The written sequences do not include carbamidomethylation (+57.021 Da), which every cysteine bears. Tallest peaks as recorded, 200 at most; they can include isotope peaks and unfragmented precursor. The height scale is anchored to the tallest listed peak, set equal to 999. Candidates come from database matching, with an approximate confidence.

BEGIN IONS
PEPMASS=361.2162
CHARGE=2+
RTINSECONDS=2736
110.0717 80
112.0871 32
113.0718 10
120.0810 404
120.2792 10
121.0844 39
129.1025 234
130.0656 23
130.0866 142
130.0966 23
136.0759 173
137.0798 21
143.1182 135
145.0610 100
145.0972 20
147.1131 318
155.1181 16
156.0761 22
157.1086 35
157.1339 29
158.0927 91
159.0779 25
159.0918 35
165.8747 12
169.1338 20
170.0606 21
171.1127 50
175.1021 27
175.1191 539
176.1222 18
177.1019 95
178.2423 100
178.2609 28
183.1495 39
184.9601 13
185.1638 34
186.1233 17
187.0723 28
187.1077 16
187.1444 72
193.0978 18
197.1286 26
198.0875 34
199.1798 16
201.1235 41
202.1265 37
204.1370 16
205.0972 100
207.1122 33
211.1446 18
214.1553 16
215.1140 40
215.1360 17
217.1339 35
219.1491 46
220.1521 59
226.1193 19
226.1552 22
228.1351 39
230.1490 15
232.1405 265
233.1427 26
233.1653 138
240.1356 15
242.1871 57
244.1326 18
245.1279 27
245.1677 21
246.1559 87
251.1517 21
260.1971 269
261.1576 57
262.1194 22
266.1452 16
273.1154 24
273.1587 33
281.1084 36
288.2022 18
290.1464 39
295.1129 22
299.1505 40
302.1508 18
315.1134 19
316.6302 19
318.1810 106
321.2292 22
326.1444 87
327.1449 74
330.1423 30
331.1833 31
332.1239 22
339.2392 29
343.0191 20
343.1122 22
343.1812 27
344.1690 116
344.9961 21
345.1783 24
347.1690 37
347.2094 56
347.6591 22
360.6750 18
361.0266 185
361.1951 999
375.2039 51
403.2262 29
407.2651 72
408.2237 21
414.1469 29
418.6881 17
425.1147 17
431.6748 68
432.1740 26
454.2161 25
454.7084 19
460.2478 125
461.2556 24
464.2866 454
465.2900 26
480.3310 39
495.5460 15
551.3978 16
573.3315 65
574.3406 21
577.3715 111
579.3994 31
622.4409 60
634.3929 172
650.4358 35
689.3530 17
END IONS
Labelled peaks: 147.1131 = y1; 260.1971 = y2; 407.2651 = y3; 464.2866 = y4; 577.3715 = y5; 634.3929 = y6; 145.0610 = b2; 129.1025 = y1-H2O; 130.0866 = y1-NH3; 242.1871 = y2-H2O; 240.1356 = b3-H2O; 230.1490 = a3; 228.1351 = int. GIG; 318.1810 = int. IGF; 375.2039 = int. GIGF; 120.0810 = imm. F; 121.0844 = imm. F isotope; 465.2900 = y4 isotope
Peptide: SGIGFLK [high]
Modified residues: none; Chemical formula: C34H56N8O9; Precursor mass error: +1.1 ppm; Share of listed intensity explained: 30%; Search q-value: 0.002; Order taken from the database: none

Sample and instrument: organism=Moorella thermoacetica ATCC 39073. The peptides come from proteins digested with trypsin. Data were collected with HCD fragmentation on Orbitrap Fusion Lumos.